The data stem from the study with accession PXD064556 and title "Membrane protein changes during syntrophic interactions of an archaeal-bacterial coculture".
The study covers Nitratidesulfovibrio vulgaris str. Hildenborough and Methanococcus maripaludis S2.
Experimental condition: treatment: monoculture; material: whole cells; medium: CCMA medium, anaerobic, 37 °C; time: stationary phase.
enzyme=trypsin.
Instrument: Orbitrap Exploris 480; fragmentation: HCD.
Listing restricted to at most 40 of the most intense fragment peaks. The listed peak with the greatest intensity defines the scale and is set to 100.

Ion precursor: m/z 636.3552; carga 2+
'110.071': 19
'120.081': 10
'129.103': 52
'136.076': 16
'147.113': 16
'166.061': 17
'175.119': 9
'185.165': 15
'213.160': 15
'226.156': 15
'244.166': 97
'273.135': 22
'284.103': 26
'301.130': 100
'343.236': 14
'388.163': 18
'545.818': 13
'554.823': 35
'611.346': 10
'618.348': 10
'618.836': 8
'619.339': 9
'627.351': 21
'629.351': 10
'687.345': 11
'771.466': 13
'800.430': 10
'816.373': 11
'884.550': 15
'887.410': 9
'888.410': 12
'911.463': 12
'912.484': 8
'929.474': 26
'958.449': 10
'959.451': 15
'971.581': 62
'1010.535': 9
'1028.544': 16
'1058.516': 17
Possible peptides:
  YHSLSVLEVPK (almost certain, 99%)
Elemental formula: C59H94N14O17 | Calculated mass: 1270.6921 Da | Precursor mass error: +2.9 ppm | Cleavages seen: 9 of 10 | Stretches of unproven order: S5-V6
Fragment ions:
* 301.130 = b2
* 244.166 = y2
* 971.581 = y9
* 129.103 = y1-H2O
* 554.823 = y10^2
* 929.474 = b8
* 273.135 = a2
* 627.351 = p-H2O^2
* 110.071 = immonium H
* 388.163 = b3
* 147.113 = y1
* 1028.544 = b9
* 136.076 = immonium Y
* 884.550 = y8
* 185.165 = internal VL-CO
* 226.156 = y2-H2O
* 213.160 = internal VL
* 343.236 = y3
* 771.466 = y7
* 545.818 = y10-H2O^2
* 911.463 = b8-H2O
* 687.345 = b6
* 800.430 = b7
* 1010.535 = b9-H2O